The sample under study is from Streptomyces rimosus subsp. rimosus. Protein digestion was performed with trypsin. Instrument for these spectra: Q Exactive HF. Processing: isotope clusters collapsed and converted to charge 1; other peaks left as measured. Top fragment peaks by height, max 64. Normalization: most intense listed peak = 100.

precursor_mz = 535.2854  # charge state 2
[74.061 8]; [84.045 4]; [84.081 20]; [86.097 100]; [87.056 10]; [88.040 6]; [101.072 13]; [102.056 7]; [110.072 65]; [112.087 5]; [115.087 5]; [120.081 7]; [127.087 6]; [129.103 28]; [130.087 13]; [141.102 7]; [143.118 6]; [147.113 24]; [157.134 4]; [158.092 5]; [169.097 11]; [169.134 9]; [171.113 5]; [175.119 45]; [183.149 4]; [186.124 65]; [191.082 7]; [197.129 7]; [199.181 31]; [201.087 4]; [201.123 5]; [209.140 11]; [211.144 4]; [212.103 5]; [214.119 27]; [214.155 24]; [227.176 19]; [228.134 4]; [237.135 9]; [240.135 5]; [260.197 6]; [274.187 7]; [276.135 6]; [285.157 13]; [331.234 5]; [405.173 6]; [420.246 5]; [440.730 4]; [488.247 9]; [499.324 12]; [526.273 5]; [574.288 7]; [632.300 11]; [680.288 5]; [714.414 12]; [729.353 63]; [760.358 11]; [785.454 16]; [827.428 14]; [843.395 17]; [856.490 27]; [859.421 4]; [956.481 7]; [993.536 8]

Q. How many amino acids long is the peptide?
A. Number of residues: 10.

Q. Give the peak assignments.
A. immonium T = 74.061, immonium L/I = 86.097, immonium N = 87.056, immonium D = 88.040, immonium R-NH3 = 112.087, y1-NH3 = 158.092, y1 = 175.119, a2 = 199.181, b2 = 227.176, y4 = 488.247, y6 = 632.300, y7 = 729.353, y8 = 843.395, y9 = 956.481

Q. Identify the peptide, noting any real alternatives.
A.
  LLNPGSPTDR (prob. 99%)

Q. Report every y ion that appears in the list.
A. y1, y4, y6, y7, y8 and y9.